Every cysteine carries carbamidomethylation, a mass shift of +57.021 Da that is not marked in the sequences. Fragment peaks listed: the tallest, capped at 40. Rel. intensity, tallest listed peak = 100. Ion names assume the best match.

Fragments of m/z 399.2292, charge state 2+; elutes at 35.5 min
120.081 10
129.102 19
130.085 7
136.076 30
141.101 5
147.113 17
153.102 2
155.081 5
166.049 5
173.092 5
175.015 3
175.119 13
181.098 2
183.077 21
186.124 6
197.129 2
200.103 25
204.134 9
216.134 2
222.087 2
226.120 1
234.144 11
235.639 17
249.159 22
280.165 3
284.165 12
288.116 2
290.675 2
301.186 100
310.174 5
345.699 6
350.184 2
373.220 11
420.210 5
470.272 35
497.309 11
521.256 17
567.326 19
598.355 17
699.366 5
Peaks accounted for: 147.113: y1; 204.134: y2; 301.186: y3; 497.309: y5; 249.159: y5++; 598.355: y6; 200.103: b2; 129.102: y1-H2O; 130.085: y1-NH3; 186.124: y2-H2O; 290.675: y6-H2O++; 183.077: b2-NH3; 155.081: internal PG; 197.129: internal PV
Sequence: AQTPVPGK [98%]
PTMs: none
Precursor error: -0.6 ppm
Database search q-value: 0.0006
Protein match: Rho guanine nucleotide exchange factor 2 (ARHGEF2, Q92974)
Position in protein: 453-460

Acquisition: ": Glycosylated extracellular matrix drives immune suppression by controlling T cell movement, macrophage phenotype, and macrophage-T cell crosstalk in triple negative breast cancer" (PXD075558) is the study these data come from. The sample originates from Homo sapiens. The digest was prepared with trypsin. Which instrument? Q Exactive.